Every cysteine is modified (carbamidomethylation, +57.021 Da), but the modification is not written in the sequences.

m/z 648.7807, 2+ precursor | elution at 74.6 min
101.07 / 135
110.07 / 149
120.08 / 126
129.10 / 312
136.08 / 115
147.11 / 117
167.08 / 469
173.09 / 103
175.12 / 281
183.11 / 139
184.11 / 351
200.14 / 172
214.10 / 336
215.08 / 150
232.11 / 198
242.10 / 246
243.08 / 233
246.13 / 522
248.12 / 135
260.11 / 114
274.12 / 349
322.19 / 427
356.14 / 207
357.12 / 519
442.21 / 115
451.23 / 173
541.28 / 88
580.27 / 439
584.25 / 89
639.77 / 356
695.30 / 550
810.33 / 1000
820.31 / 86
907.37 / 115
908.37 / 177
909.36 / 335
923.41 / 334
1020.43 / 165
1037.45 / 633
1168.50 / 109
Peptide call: QMNIDDEEFR
Certainty: firm
Modifications: none
Monoisotopic mass: 1295.5452 Da
Precursor error: +1.3 ppm
Matched intensity: 59%
Bond coverage: 9 of 9
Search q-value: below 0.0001
Measured neutral mass: 1295.547 Da
Explained peaks: a1 101.07 | F immonium 120.08 | y1 175.12 | a2 232.11 | b2-H2O 242.10 | b2-NH3 243.08 | b2 260.11 | y2 322.19 | b3-H2O 356.14 | b3-NH3 357.12 | y3 451.23 | y4 580.27 | b5-H2O 584.25 | precursor-H2O++ 639.77 | y5 695.30 | y6 810.33 | y7 923.41 | y8-NH3 1020.43 | y8 1037.45 | y9 1168.50

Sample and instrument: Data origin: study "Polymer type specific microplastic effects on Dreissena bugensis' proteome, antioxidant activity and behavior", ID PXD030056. The biological source of the sample is Dreissena rostriformis bugensis. Experimental condition: material: digestive gland. The sample was digested using trypsin. The data come from Q Exactive HF-X.